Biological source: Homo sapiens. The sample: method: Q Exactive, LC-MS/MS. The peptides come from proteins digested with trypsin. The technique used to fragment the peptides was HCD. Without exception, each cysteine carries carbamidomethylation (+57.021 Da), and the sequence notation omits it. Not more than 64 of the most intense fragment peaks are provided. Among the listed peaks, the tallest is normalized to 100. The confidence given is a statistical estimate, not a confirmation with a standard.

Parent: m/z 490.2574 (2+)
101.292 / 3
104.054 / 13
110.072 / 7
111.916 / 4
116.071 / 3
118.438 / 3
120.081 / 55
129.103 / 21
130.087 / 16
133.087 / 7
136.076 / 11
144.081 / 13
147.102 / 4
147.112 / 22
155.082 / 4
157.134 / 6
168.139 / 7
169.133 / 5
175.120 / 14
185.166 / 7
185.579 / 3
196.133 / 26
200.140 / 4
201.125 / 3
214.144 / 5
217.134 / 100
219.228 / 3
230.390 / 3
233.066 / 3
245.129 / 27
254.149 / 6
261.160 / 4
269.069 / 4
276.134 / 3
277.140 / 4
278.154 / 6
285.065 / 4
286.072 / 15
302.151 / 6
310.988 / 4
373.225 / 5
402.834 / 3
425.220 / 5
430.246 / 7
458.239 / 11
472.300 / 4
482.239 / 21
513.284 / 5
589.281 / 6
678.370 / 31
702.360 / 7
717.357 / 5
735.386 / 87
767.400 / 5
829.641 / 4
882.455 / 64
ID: PFGPVGFMK
Conf.: 99%
Alternatives: none close
Mods: none; Chemical formula: C48H70N10O10S; Bonds covered: 7 of 8
Peaks accounted for: M immonium = 104.054, F immonium = 120.081, y1-H2O = 129.103, y1-NH3 = 130.087, y1 = 147.112, GP internal = 155.082, a2 = 217.134, b2 = 245.129, GPV internal = 254.149, y2 = 278.154, b3 = 302.151, y3 = 425.220, y4 = 482.239, y6 = 678.370, b7 = 702.360, y7 = 735.386, y8 = 882.455